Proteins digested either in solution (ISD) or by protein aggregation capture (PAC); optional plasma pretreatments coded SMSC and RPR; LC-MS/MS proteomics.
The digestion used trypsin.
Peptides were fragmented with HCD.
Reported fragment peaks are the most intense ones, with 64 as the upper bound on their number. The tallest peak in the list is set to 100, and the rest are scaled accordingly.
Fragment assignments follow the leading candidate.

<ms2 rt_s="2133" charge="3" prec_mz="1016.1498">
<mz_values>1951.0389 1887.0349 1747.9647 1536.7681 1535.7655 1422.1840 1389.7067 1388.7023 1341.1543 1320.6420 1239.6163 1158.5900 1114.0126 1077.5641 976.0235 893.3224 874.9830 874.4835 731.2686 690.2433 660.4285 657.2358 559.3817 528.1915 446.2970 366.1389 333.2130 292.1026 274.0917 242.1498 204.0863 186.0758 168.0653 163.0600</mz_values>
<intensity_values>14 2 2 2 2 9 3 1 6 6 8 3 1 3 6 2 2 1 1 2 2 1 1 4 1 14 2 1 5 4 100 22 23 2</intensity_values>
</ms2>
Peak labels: {"y3 +SVK": 333.21, "y4 +L": 446.30, "y5 +L": 559.38, "y6 +T": 660.43, "b2 +LQ": 242.15, "HexNAc-2H2O": 168.07, "HexNAc-H2O": 186.08, "HexNAc": 204.09, "HexHexNAc": 366.14, "Hex2HexNAc": 528.19, "Y0²⁺": 874.48, "Y1²⁺": 976.02, "Y2²⁺": 1077.56, "Y3²⁺": 1158.59, "Y4²⁺": 1239.62, "Y5²⁺": 1320.64, "Y0": 1747.96, "Y1": 1951.04, "Y0²⁺ iso1": 874.98}
Putative peptide: LQLSNGNM[Oxidation]TLTLLSVK plus an N-glycan near 1298 Da; its composition is open, 0.90
Measured neutral mass: 3045.428 Da